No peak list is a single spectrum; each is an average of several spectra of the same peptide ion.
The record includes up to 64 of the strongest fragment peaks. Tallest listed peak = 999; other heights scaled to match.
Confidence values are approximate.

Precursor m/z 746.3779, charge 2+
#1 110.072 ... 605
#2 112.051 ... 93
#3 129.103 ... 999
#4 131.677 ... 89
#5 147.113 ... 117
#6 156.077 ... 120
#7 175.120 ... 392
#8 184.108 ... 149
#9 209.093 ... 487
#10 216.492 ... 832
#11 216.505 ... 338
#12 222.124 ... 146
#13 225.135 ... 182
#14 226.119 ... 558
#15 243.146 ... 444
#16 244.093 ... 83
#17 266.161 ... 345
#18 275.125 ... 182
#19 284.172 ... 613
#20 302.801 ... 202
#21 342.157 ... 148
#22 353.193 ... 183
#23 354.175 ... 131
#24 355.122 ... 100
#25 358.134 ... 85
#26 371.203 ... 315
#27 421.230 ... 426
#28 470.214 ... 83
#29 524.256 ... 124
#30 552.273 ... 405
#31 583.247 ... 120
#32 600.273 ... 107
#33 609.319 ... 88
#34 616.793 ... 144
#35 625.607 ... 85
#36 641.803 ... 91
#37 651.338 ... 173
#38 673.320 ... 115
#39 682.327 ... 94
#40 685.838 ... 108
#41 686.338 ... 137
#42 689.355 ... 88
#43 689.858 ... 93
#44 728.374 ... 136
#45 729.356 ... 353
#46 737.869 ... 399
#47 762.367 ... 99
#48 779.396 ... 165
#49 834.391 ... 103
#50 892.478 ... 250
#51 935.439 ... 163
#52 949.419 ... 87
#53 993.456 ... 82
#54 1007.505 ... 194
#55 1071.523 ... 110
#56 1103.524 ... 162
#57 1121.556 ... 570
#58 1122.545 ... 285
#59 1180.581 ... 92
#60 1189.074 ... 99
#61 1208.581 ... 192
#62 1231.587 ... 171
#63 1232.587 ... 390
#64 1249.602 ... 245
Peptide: NKQNDLQVMHHK
Probability correct: 99%
Modifications: none
Formula: C62H102N22O19S
Backbone bonds with an ion: 11 of 11
Fragment annotation:
#1 110.072 ... 605 = imm H
#2 112.051 ... 93 = none
#3 129.103 ... 999 = y1-H2O
#4 131.677 ... 89 = none
#5 147.113 ... 117 = y1
#6 156.077 ... 120 = none
#7 175.120 ... 392 = none
#8 184.108 ... 149 = none
#9 209.093 ... 487 = none
#10 216.492 ... 832 = none
#11 216.505 ... 338 = none
#12 222.124 ... 146 = none
#13 225.135 ... 182 = b2-H2O
#14 226.119 ... 558 = b2-NH3
#15 243.146 ... 444 = b2
#16 244.093 ... 83 = none
#17 266.161 ... 345 = y2-H2O
#18 275.125 ... 182 = int. HH
#19 284.172 ... 613 = y2
#20 302.801 ... 202 = none
#21 342.157 ... 148 = none
#22 353.193 ... 183 = b3-H2O
#23 354.175 ... 131 = b3-NH3
#24 355.122 ... 100 = none
#25 358.134 ... 85 = int. QND
#26 371.203 ... 315 = b3
#27 421.230 ... 426 = y3
#28 470.214 ... 83 = none
#29 524.256 ... 124 = none
#30 552.273 ... 405 = y4
#31 583.247 ... 120 = b5-NH3
#32 600.273 ... 107 = b5
#33 609.319 ... 88 = none
#34 616.793 ... 144 = y10-NH3²⁺
#35 625.607 ... 85 = none
#36 641.803 ... 91 = none
#37 651.338 ... 173 = y5
#38 673.320 ... 115 = b11²⁺
#39 682.327 ... 94 = none
#40 685.838 ... 108 = none
#41 686.338 ... 137 = none
#42 689.355 ... 88 = y11²⁺
#43 689.858 ... 93 = y11²⁺ isotope
#44 728.374 ... 136 = none
#45 729.356 ... 353 = none
#46 737.869 ... 399 = p-NH3²⁺
#47 762.367 ... 99 = y6-NH3
#48 779.396 ... 165 = y6
#49 834.391 ... 103 = none
#50 892.478 ... 250 = y7
#51 935.439 ... 163 = none
#52 949.419 ... 87 = none
#53 993.456 ... 82 = none
#54 1007.505 ... 194 = y8
#55 1071.523 ... 110 = b9
#56 1103.524 ... 162 = y9-H2O
#57 1121.556 ... 570 = y9
#58 1122.545 ... 285 = y9 isotope
#59 1180.581 ... 92 = a10
#60 1189.074 ... 99 = none
#61 1208.581 ... 192 = b10
#62 1231.587 ... 171 = y10-H2O
#63 1232.587 ... 390 = y10-NH3
#64 1249.602 ... 245 = y10

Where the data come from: This sample is of Escherichia coli origin. Tandem mass spectra were obtained by HCD.